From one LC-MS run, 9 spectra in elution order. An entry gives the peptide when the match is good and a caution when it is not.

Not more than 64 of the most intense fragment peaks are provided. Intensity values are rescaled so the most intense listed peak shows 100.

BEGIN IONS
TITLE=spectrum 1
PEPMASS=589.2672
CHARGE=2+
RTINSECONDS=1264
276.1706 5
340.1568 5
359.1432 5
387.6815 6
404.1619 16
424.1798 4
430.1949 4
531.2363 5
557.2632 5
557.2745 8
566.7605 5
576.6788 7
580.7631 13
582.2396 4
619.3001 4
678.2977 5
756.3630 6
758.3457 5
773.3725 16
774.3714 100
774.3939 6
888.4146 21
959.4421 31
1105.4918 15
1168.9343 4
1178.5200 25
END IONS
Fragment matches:
- 276.1706: y2 +TR
- 774.3714: y7
- 888.4146: y8 +N
- 959.4421: y9 +A
- 404.1619: b4
- 756.3630: y7-H2O
- 557.2632: prec-CH4SO²⁺
- 580.7631: prec-NH3²⁺
Proposed peptide: AM[Oxidation]ANPTANDTR
Estimated confidence: 0.85
Calculated monoisotopic mass: 1176.5193 Da
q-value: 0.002
Peptide ends: one end was not made by the enzyme

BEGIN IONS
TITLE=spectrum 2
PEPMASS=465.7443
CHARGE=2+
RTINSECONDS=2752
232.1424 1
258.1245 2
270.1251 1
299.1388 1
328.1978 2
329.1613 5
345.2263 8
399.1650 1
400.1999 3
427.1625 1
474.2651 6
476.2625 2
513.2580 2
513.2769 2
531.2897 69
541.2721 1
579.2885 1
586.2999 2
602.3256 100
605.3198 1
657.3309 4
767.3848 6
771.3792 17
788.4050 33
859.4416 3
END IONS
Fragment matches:
- 232.1424: y2 +GR
- 345.2263: y3 +I
- 474.2651: y4 +E
- 531.2897: y5 +G
- 602.3256: y6 +A
- 788.4050: y7 +W
- 859.4416: y8 +A
- 329.1613: b3 +AAW
- 400.1999: b4 +A
- 328.1978: y3-NH3
- 513.2769: y5-H2O
- 771.3792: y7-NH3
- 258.1245: int. AW
Proposed peptide: AAWAGEIGR
Estimated confidence: 0.99
Calculated monoisotopic mass: 929.4719 Da
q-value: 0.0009
Peptide ends: one end was not made by the enzyme

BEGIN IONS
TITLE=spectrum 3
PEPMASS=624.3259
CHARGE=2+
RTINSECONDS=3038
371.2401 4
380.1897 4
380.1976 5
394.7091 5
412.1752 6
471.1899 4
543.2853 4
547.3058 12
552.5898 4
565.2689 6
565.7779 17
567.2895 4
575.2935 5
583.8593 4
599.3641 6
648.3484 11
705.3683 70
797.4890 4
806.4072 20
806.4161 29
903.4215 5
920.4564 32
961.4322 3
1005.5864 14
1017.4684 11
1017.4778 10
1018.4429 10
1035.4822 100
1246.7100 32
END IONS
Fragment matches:
- 547.3058: y4
- 648.3484: y5 +T
- 705.3683: y6 +G
- 806.4161: y7 +T
- 920.4564: y8 +N
- 1035.4822: y9 +D
- 543.2853: b5
- 903.4215: b8 +GTW[Oxidation]
- 394.7091: y7-H2O²⁺
- 1017.4778: y9-H2O
- 1018.4429: y9-NH3
- 565.7779: y10-H2O²⁺
Proposed peptide: VIDNTGTW[Oxidation]GIR
Estimated confidence: 0.70

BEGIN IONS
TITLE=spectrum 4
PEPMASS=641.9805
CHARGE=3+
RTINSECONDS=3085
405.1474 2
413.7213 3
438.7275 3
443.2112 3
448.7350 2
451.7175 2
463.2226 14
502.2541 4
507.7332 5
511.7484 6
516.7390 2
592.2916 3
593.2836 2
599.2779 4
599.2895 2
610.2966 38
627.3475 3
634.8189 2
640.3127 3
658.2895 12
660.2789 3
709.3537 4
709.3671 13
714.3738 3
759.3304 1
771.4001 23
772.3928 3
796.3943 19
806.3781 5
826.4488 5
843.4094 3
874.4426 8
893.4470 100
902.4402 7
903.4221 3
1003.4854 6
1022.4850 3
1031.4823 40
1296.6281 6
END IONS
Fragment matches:
- 463.2226: y4
- 610.2966: y5 +F
- 709.3671: y6 +V
- 796.3943: y7 +S
- 893.4470: y8 +P
- 1022.4850: y9 +E
- 511.7484: y9²⁺
- 627.3475: b6
- 714.3738: b7 +S
- 771.4001: b8 +G
- 902.4402: b9 +M
- 451.7175: b9²⁺
- 1031.4823: b10 +E
- 592.2916: y5-H2O
- 903.4221: y17-NH3²⁺
- 443.2112: b9-NH3²⁺
- 507.7332: b10-NH3²⁺
- 599.2779: b12-H2O²⁺
- 1296.6281: b13-H2O
- 874.4426: a9
- 1003.4854: a10
Proposed peptide: TSK[Carbamidomethyl]PGVSGMEPSVFSSNR
Estimated confidence: 0.50
Other candidates: [Carbamidomethyl]-TSKPGVSGMEPSVFSSNR (0.25)

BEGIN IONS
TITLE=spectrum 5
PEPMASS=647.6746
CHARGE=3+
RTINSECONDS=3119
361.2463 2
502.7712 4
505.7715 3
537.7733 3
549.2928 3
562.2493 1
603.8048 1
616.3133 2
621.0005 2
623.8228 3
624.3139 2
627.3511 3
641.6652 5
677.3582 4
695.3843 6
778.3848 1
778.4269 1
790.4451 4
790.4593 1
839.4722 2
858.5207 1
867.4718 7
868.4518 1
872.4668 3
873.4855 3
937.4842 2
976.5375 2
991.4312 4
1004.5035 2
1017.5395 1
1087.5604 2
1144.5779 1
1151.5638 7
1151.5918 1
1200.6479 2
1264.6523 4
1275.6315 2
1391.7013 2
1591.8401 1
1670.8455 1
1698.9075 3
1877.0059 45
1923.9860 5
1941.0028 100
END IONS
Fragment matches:
- 549.2928: y5
- 677.3582: y6 +Q
- 790.4451: y7 +L
- 937.4842: y8 +M[Oxidation]
- 537.7733: y9²⁺ +H
- 623.8228: y11²⁺ +TA
- 1670.8455: y15
- 695.3843: b6
- 867.4718: b8 +TA
- 502.7712: b9²⁺ +H
- 1151.5638: b10 +M[Oxidation]
- 1264.6523: b11 +L
- 873.4855: y8-CH4SO
- 505.7715: y9-CH4SO²⁺
- 778.4269: b7-H2O
- 1200.6479: b11-CH4SO
- 624.3139: b11-NH3²⁺
- 839.4722: a8
- 641.6652: prec-H2O³⁺
- 1941.0028: prec
Proposed peptide: NRPLVDTAHM[Oxidation]LQSISSR
Estimated confidence: 0.90
Calculated monoisotopic mass: 1939.9898 Da
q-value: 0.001
Peptide ends: one end was not made by the enzyme

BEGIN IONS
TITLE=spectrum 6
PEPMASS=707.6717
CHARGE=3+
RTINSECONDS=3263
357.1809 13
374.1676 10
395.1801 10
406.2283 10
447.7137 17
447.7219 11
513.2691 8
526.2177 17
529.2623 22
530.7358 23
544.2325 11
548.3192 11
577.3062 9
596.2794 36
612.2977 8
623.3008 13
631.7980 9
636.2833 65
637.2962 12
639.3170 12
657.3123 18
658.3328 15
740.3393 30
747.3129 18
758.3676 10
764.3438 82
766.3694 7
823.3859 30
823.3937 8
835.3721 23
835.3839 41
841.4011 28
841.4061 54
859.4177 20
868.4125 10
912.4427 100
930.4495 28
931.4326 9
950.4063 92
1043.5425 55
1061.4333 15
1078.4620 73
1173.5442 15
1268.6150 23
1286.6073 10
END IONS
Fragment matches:
- 406.2283: y4
- 636.2833: y6 +N[Deamidated]D
- 764.3438: y7 +Q
- 835.3839: y8 +A
- 950.4063: y9 +D
- 1078.4620: y10 +Q
- 596.2794: y11²⁺ +I
- 631.7980: y12²⁺ +A
- 544.2325: b5
- 657.3123: b6 +L
- 758.3676: b7 +T
- 859.4177: b8 +T
- 930.4495: b9 +A
- 1043.5425: b10 +I
- 1286.6073: b12 +QD
- 747.3129: y7-NH3
- 374.1676: y7-NH3²⁺
- 1061.4333: y10-NH3
- 530.7358: y10-H2O²⁺
- 1173.5442: y11-H2O
- 526.2177: b5-H2O
- 639.3170: b6-H2O
- 841.4061: b8-H2O
- 912.4427: b9-H2O
- 1268.6150: b12-H2O
Proposed peptide: QTADQLTTAIQDAQN[Deamidated]DSATK
Estimated confidence: 0.95
Calculated monoisotopic mass: 2119.9869 Da
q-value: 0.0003

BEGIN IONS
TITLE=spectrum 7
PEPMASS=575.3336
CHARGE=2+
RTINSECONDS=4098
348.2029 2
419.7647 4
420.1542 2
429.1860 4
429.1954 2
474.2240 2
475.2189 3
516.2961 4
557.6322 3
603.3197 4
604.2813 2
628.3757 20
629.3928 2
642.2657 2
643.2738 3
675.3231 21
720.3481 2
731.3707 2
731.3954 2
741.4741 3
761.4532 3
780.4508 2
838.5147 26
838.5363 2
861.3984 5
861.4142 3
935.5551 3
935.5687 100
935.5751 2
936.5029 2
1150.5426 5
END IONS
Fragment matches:
- 628.3757: y6
- 741.4741: y7 +I
- 838.5147: y8 +P
- 419.7647: y8²⁺
- 935.5687: y9 +P
Proposed peptide: DVPPIPALTAR
Estimated confidence: 0.65

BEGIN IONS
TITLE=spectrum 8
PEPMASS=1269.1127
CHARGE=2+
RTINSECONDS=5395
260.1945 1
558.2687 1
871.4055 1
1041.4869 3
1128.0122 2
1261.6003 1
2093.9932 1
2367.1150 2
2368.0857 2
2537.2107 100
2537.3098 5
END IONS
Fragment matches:
- 260.1945: y2 +LK
- 2093.9932: y19
- 2367.1150: y21 +LC[Carbamidomethyl]
- 558.2687: b6
- 871.4055: b9 +PTD
- 1041.4869: b11 +AV
- 2537.2107: prec
Proposed peptide: GILC[Carbamidomethyl]GGPTDAVDMN[Deamidated]VYANEIWLK
Estimated confidence: 0.40
Other candidates: GILC[Carbamidomethyl]GGPTDAVDMNVYAN[Deamidated]EIWLK (0.40)

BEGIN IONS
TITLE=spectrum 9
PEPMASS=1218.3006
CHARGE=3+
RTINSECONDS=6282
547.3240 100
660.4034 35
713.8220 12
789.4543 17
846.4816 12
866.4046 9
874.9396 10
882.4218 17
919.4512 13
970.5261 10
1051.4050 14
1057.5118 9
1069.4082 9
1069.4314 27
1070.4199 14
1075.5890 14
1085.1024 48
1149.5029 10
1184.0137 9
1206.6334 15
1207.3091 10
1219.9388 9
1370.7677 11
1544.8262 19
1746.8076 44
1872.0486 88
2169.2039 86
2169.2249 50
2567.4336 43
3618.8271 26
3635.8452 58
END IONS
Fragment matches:
- 547.3240: y5
- 660.4034: y6 +L
- 846.4816: y7 +W
- 1075.5890: y9 +QT
- 1872.0486: y16
- 2169.2039: y19 +PSI
- 1085.1024: y19²⁺
- 1069.4314: b11
- 1051.4050: b11-H2O
Proposed peptide: SGSAMDSNFTAP[Oxidation]VTTPSIPTPIQFLQTWLPGFVK isolated at M+1
Estimated confidence: 0.40
Other candidates: SGSAM[Oxidation]DSNFTAPVTTPSIPTPIQFLQTWLPGFVK isolated at M+1 (0.15)

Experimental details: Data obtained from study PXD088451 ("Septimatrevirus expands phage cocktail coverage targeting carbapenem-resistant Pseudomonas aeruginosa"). Septimatrevirus and Pbunavirus phages were isolated and characterized for host range against carbapenem-resistant Pseudomonas aeruginosa, cytotoxicity and cocktail stability. Proteomics was used to characterize a purified phage preparation (virion proteins); a single run is deposited. Proteins were cut into peptides with trypsin. Measured on timsTOF HT.